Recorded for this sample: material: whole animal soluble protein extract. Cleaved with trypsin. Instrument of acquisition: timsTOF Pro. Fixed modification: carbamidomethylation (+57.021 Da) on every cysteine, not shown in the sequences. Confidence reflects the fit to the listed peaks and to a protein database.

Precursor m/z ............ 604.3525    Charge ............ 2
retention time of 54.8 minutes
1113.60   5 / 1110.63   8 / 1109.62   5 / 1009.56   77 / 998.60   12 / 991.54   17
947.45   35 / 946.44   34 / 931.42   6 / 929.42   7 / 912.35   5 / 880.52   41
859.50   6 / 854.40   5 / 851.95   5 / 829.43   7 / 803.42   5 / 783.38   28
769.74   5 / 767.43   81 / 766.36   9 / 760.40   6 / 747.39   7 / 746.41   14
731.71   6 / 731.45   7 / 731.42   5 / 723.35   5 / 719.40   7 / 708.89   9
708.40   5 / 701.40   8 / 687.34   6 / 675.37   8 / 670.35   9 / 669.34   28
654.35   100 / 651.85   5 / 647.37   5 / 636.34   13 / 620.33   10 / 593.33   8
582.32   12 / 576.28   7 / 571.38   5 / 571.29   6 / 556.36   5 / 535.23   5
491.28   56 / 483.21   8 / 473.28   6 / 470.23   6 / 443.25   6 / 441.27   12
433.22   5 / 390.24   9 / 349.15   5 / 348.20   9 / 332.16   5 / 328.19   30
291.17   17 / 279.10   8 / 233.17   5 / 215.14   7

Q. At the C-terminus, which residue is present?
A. Lysine, symbol K.

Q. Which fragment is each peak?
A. 291.17 [y3] | 491.28 [y5] | 654.35 [y6] | 767.43 [y7] | 880.52 [y8] | 1009.56 [y9] | 328.19 [b3] | 441.27 [b4] | 636.34 [y6-H2O] | 991.54 [y9-H2O] | 390.24 [LLY internal]

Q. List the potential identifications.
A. VVQ(deam)LLYTVGSK (99%)

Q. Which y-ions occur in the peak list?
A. y3, y5, y6, y7, y8 and y9.

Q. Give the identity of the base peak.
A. The annotation at m/z 654.35 is y6, which stands for the last 6 residues (YTVGSK), charge 1+.

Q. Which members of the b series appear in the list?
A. b3 and b4.

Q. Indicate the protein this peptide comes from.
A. mannitol 2-dehydrogenase (EDS130_LOCUS4136, A0A813RMJ5, Adineta ricciae), residues 480 to 490; the same sequence is also encoded elsewhere (other genes: 1).